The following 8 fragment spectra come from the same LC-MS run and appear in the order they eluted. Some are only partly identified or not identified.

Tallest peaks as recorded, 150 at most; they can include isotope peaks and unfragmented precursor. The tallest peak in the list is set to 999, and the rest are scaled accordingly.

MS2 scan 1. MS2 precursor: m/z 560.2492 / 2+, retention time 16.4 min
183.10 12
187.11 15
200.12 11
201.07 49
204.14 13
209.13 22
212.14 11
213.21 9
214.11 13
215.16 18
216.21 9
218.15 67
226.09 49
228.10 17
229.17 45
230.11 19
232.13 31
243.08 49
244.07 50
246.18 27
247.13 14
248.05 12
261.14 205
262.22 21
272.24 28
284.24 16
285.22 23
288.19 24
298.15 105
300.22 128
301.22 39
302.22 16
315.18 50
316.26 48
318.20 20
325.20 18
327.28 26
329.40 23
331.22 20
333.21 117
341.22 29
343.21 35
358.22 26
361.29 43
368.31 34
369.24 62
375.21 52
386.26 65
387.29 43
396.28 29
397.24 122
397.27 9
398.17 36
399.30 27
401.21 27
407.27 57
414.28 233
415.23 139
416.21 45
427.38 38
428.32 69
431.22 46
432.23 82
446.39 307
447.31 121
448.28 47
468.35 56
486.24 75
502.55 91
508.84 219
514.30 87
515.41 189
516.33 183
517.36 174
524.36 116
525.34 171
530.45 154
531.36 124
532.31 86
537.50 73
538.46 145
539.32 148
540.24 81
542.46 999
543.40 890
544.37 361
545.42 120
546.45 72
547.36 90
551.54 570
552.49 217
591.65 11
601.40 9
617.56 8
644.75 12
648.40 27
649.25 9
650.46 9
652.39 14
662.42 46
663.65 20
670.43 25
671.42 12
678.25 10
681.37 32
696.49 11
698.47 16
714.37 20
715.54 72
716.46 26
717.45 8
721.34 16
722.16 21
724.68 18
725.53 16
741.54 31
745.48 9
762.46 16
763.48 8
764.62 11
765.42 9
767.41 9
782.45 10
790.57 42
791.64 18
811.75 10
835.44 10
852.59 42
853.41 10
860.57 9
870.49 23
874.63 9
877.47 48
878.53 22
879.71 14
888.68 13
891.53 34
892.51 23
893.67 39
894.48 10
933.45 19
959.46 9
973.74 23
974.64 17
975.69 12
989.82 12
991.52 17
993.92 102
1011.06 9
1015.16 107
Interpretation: EIDNTDAEGR
Probability correct: 85%
Peak identities: [(232.13, "y2"), (361.29, "y3"), (432.23, "y4"), (547.36, "y5"), (648.40, "y6"), (877.47, "y8"), (243.08, "b2"), (358.22, "b3"), (343.21, "y3-H2O"), (414.28, "y4-H2O"), (551.54, "precursor-H2O^2"), (649.25, "y6 isotope"), (878.53, "y8 isotope")]

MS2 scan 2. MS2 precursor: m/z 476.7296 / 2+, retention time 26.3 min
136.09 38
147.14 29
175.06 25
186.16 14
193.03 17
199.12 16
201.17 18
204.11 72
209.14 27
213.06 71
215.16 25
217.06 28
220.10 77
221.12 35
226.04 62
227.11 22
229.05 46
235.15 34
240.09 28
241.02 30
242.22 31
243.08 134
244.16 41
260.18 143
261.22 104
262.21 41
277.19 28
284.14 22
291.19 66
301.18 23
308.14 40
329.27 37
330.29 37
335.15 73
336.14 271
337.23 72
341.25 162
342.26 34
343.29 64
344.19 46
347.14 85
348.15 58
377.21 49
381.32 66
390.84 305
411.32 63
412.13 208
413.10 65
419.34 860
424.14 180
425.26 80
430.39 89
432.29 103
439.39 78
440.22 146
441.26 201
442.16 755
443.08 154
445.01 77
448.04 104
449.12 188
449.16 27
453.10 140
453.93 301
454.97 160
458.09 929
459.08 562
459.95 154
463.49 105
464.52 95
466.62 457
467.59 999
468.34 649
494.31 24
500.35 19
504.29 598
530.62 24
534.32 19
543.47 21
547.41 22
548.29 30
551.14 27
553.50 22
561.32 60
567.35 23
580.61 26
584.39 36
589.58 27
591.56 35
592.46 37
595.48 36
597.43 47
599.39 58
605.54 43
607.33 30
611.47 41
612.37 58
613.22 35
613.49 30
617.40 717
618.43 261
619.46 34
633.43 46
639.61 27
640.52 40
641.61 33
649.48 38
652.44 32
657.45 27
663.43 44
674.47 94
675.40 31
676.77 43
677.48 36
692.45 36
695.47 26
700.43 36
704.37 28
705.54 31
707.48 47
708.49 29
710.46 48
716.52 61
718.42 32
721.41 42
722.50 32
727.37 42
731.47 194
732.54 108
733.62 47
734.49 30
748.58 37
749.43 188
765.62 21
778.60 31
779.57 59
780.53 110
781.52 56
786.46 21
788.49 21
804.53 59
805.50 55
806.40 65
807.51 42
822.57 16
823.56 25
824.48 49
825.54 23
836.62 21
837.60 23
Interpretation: N(deam)GYLYHGK
Probability correct: 98%
Peak identities: [(147.14, "y1"), (204.11, "y2"), (341.25, "y3"), (504.29, "y4"), (617.40, "y5"), (780.53, "y6"), (390.84, "y6^2"), (419.34, "y7^2"), (336.14, "b3"), (449.12, "b4"), (612.37, "b5"), (749.43, "b6"), (806.40, "b7"), (186.16, "y2-H2O"), (432.29, "b4-NH3"), (308.14, "a3"), (467.59, "precursor-H2O^2"), (136.09, "imm. Y"), (618.43, "y5 isotope"), (781.52, "y6 isotope"), (807.51, "b7 isotope")]

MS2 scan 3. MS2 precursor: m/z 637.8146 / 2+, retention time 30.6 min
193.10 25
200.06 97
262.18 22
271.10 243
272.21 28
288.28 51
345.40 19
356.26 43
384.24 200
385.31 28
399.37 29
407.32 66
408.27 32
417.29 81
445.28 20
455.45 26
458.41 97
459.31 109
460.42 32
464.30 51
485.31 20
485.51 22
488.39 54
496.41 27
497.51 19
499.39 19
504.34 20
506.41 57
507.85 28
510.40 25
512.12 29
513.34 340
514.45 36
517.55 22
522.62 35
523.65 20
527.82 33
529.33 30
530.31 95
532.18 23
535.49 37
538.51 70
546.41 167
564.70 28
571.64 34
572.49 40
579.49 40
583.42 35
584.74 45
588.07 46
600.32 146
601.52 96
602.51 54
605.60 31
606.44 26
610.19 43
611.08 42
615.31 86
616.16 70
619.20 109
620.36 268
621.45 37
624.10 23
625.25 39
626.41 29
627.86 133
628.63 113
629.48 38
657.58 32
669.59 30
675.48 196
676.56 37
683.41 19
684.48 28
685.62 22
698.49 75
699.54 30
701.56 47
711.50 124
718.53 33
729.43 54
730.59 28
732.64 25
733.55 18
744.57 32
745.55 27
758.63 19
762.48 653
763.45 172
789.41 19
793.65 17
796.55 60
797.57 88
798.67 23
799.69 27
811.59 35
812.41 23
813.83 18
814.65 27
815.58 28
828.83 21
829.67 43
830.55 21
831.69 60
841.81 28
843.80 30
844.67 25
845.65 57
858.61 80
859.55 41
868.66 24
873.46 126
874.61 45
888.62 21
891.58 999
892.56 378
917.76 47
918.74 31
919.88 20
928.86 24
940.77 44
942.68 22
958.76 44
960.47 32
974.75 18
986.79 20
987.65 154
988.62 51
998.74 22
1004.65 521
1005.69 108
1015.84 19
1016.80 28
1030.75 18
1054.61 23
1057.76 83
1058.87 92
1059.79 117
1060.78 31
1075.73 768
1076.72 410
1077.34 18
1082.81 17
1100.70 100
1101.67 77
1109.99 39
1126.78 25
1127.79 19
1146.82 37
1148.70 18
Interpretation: (cam)-AAAIESEEELR
Probability correct: 75%
Peak identities: [(288.28, "y2"), (417.29, "y3"), (546.41, "y4"), (675.48, "y5"), (762.48, "y6"), (891.58, "y7"), (1004.65, "y8"), (1075.73, "y9"), (200.06, "b2"), (271.10, "b3"), (384.24, "b4"), (513.34, "b5"), (600.32, "b6"), (729.43, "b7"), (858.61, "b8"), (1100.70, "b10"), (873.46, "y7-H2O"), (711.50, "b7-H2O"), (987.65, "b9 or y8-NH3"), (385.31, "b4 isotope"), (514.45, "b5 isotope"), (676.56, "y5 isotope"), (730.59, "b7 isotope"), (763.45, "y6 isotope"), (859.55, "b8 isotope"), (874.61, "y7-H2O isotope"), (892.56, "y7 isotope"), (1005.69, "y8 isotope"), (1076.72, "y9 isotope"), (1101.67, "b10 isotope")]

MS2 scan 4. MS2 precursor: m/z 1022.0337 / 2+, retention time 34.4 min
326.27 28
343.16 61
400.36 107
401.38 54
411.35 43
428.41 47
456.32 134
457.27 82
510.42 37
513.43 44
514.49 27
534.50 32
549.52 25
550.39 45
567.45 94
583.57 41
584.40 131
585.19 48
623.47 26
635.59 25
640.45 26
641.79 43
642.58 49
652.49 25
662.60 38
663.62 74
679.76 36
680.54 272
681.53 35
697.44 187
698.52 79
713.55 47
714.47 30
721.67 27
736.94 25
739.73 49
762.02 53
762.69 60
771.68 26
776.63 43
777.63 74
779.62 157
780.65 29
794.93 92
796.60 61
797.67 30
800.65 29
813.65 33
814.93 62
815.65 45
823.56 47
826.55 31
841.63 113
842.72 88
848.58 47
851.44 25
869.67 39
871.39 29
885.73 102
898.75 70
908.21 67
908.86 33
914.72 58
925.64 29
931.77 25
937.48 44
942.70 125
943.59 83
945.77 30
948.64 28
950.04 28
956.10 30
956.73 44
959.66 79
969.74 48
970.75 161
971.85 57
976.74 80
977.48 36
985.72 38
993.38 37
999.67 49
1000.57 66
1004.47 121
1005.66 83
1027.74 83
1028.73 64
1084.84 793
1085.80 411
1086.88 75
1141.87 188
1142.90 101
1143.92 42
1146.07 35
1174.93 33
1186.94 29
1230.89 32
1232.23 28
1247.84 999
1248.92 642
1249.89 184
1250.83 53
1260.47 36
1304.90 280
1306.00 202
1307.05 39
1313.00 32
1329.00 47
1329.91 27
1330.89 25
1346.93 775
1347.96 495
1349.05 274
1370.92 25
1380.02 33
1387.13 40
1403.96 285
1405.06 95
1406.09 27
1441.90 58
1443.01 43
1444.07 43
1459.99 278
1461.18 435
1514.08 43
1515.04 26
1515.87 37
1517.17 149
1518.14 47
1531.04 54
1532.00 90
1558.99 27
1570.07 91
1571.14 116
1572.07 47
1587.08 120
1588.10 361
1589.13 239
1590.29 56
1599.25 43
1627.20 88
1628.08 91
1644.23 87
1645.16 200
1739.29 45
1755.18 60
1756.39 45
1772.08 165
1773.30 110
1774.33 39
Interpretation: (cam)-GNNIQIVYGGEQEAIKPR
Probability correct: 65%
Peak identities: [(400.36, "y3"), (513.43, "y4"), (713.55, "y6"), (841.63, "y7"), (970.75, "y8"), (1027.74, "y9"), (1084.84, "y10"), (1247.84, "y11"), (1346.93, "y12"), (1588.10, "y14"), (794.93, "y14^2"), (456.32, "b4"), (584.40, "b5"), (697.44, "b6"), (796.60, "b7"), (959.66, "b8"), (1531.04, "b14"), (1644.23, "b15"), (1772.08, "b16"), (1230.89, "y11-NH3"), (1570.07, "y14-H2O"), (326.27, "b3-NH3"), (567.45, "b5-NH3"), (680.54, "b6-NH3"), (779.62, "b7-NH3"), (942.70, "b8-NH3"), (999.67, "b9-NH3"), (428.41, "a4"), (931.77, "a8"), (1459.99, "y13 or b13"), (681.53, "b6-NH3 isotope"), (698.52, "b6 isotope"), (780.65, "b7-NH3 isotope"), (797.67, "b7 isotope"), (943.59, "b8-NH3 isotope"), (971.85, "y8 isotope"), (1028.73, "y9 isotope"), (1085.80, "y10 isotope"), (1248.92, "y11 isotope"), (1347.96, "y12 isotope"), (1589.13, "y14 isotope")]

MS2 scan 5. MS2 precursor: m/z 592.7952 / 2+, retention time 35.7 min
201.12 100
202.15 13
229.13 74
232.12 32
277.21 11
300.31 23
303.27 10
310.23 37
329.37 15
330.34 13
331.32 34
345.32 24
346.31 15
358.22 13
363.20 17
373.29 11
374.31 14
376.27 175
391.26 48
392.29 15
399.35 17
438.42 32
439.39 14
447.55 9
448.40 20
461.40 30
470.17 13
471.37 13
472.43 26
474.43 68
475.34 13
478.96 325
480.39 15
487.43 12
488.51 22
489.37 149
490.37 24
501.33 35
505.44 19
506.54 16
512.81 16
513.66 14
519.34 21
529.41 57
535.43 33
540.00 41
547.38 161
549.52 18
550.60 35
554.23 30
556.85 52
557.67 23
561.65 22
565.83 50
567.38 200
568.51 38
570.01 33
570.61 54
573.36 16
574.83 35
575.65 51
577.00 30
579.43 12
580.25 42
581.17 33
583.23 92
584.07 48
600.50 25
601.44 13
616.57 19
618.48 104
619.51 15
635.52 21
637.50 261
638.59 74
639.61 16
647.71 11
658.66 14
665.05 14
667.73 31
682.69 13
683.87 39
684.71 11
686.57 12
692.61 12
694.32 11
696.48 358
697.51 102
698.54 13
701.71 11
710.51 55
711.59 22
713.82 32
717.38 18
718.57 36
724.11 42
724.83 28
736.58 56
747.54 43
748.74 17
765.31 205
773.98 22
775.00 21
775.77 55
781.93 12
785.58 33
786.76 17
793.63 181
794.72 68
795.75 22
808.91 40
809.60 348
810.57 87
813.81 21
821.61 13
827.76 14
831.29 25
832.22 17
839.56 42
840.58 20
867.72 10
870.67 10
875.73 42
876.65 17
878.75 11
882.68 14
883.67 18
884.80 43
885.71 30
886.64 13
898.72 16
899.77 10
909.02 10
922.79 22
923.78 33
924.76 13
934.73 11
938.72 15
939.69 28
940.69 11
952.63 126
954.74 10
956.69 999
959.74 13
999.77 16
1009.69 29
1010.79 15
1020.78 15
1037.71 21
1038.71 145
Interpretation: DIFLEEQYK
Probability correct: 99%
Peak identities: [(310.23, "y2"), (438.42, "y3"), (567.38, "y4"), (696.48, "y5"), (809.60, "y6"), (956.69, "y7"), (478.96, "y7^2"), (229.13, "b2"), (376.27, "b3"), (489.37, "b4"), (618.48, "b5"), (747.54, "b6"), (1038.71, "b8"), (600.50, "b5-H2O"), (201.12, "a2"), (490.37, "b4 isotope"), (568.51, "y4 isotope"), (601.44, "b5-H2O isotope"), (619.51, "b5 isotope"), (697.51, "y5 isotope"), (810.57, "y6 isotope")]

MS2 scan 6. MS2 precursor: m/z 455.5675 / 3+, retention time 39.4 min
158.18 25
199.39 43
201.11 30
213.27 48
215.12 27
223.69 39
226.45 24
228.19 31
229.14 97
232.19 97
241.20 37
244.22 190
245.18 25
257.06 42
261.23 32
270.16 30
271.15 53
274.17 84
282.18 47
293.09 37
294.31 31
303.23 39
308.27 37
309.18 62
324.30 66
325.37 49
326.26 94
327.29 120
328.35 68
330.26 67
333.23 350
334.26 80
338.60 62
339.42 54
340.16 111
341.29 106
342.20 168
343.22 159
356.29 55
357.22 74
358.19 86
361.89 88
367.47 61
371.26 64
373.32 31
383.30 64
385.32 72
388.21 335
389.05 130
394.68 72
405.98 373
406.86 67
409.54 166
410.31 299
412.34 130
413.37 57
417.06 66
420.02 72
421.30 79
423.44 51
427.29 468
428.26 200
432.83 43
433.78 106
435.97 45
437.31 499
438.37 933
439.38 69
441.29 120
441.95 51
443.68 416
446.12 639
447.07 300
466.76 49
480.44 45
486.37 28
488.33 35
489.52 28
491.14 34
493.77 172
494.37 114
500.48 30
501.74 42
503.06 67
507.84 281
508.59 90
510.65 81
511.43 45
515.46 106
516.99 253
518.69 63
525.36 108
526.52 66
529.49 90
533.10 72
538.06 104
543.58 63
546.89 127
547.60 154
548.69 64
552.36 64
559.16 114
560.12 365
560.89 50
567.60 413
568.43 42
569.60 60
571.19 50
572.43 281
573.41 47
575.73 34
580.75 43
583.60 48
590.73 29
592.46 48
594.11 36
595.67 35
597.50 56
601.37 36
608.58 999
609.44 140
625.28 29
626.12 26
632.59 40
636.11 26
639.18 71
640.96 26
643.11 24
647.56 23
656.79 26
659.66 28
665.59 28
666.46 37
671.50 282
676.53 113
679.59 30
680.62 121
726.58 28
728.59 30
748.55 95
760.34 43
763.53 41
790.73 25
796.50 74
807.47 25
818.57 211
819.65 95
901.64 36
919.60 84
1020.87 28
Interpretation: MPVEDVFTITGR
Probability correct: 99%
Peak identities: [(232.19, "y2"), (333.23, "y3"), (547.60, "y5"), (229.14, "b2"), (572.43, "b5"), (671.50, "b6"), (818.57, "b7"), (919.60, "b8"), (516.99, "b9^2"), (567.60, "b10^2"), (529.49, "y5-H2O"), (327.29, "b6-H2O^2"), (446.12, "y8-H2O^2 or y4"), (548.69, "y5 isotope"), (573.41, "b5 isotope"), (819.65, "b7 isotope")]

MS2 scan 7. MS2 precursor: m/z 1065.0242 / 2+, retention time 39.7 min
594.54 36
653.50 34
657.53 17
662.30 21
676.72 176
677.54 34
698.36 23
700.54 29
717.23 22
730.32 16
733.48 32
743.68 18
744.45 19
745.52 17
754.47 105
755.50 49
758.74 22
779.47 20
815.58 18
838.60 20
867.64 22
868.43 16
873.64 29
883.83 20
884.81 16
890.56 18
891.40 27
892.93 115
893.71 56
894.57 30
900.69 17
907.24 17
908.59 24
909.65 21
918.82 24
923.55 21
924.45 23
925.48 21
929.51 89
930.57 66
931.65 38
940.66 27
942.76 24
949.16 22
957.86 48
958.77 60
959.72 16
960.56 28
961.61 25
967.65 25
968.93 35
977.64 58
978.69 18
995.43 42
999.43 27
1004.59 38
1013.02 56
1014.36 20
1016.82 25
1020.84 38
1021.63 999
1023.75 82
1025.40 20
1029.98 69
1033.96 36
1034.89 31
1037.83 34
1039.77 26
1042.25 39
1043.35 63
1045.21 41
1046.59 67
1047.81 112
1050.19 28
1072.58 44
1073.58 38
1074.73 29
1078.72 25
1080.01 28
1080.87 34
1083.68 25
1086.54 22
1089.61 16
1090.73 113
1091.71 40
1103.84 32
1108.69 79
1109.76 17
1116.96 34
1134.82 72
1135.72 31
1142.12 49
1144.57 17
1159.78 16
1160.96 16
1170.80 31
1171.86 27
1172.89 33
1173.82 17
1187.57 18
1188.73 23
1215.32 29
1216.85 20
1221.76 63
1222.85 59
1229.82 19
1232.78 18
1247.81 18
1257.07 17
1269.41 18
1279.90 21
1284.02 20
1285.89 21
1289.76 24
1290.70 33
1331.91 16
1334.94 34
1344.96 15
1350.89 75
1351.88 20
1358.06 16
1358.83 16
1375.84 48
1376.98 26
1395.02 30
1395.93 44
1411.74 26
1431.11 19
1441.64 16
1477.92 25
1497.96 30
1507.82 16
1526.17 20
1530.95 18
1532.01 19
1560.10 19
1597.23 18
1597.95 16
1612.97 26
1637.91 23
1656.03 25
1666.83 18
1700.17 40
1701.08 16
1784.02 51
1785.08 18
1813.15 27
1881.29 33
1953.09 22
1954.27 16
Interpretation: (cam)-GTTISDFESLPGITGGYQTK
Probability correct: 70%
Peak identities: [(653.50, "y6"), (754.47, "y7"), (867.64, "y8"), (1021.63, "y10"), (1134.82, "y11"), (1221.76, "y12"), (1350.89, "y13"), (1497.96, "y14"), (1612.97, "y15"), (779.47, "b7"), (908.59, "b8"), (1108.69, "b10"), (1375.84, "b13"), (977.64, "b9-H2O"), (1090.73, "b10-H2O"), (967.65, "a9"), (755.50, "y7 isotope"), (978.69, "b9-H2O isotope"), (1091.71, "b10-H2O isotope"), (1109.76, "b10 isotope"), (1135.72, "y11 isotope"), (1222.85, "y12 isotope"), (1351.88, "y13 isotope"), (1376.98, "b13 isotope")]

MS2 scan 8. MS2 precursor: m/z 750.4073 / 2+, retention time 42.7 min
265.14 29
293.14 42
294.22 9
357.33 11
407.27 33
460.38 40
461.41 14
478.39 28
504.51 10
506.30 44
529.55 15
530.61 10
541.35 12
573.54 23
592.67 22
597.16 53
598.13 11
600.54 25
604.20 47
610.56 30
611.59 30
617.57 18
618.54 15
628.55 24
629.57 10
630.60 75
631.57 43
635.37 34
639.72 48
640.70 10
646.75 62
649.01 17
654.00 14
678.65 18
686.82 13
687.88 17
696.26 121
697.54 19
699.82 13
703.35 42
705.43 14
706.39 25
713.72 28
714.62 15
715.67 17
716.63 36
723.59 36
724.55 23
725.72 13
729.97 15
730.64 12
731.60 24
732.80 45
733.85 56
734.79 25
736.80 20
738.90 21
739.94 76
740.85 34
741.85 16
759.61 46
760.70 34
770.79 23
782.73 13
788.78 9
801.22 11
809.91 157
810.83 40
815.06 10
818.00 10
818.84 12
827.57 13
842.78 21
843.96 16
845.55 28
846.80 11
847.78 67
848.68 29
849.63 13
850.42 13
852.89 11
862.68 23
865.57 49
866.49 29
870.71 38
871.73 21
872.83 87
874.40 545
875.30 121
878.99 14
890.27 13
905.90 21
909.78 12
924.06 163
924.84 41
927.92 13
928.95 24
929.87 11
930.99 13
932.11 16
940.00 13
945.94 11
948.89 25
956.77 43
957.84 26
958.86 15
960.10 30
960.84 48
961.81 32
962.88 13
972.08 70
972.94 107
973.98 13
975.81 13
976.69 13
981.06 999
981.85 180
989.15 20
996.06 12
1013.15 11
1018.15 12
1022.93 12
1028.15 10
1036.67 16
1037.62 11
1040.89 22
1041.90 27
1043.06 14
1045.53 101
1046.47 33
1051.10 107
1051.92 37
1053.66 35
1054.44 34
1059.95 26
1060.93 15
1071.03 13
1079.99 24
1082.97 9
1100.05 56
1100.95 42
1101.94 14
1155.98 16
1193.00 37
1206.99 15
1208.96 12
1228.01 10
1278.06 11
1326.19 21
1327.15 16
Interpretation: ESAIQVLEGLDAVR
Probability correct: 55%
Peak identities: [(460.38, "y4"), (573.54, "y5"), (630.60, "y6"), (759.61, "y7"), (872.83, "y8"), (628.55, "b6"), (870.71, "b8"), (1040.89, "b10"), (610.56, "b6-H2O"), (723.59, "b7-H2O"), (600.54, "a6"), (461.41, "y4 isotope"), (629.57, "b6 isotope"), (871.73, "b8 isotope")]

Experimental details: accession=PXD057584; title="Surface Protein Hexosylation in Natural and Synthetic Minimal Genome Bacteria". The study's record names Mycoplasmoides genitalium G37 and Mycoplasma mycoides subsp. capri str. GM12. The study tests whether the surface protein hexosylation system, which uses hexoses cleaved from exogenous oligosaccharides, is conserved in minimal-genome mycoplasmas, including the synthetic minimal bacterium JCVI-Syn3A. Membrane-enriched proteins were digested and analysed by LC-MS/MS to find hexosylated peptides and sites. Cleaved with trypsin. Acquisition was done on LTQ Orbitrap Velos Pro. Fragment masses are of low resolution, good to about 0.5 m/z.